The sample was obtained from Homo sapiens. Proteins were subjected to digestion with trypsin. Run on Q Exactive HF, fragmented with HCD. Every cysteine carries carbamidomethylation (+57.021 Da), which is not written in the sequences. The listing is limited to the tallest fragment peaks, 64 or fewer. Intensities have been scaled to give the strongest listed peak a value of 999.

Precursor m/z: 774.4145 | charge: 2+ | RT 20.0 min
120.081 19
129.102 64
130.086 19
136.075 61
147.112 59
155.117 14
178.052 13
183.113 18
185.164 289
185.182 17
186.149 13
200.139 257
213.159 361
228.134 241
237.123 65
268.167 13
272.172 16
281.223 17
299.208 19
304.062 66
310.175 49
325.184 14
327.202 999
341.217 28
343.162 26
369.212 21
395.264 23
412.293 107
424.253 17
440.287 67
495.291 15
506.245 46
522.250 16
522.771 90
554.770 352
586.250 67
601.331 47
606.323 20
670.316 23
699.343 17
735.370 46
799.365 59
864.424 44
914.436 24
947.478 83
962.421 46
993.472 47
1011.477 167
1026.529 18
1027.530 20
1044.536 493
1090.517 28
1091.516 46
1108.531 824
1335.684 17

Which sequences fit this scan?
VLNLPPNTIM[Oxidation]EYK (90%)

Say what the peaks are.
147.112: y1
310.175: y2
586.250: y4
699.343: y5
914.436: y7
1011.477: y8
506.245: y8^2
1108.531: y9
554.770: y9^2
213.159: b2
327.202: b3
440.287: b4
129.102: y1-18
130.086: y1-17
947.478: y8-64
993.472: y8-18
1044.536: y9-64
1090.517: y9-18
1091.516: y9-17
522.771: y9-64^2
185.164: a2
299.208: a3
412.293: a4
200.139: internal LN-28
228.134: internal LN
325.184: internal NLP
341.217: internal LNL
136.075: immonium Y

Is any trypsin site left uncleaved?
It has none.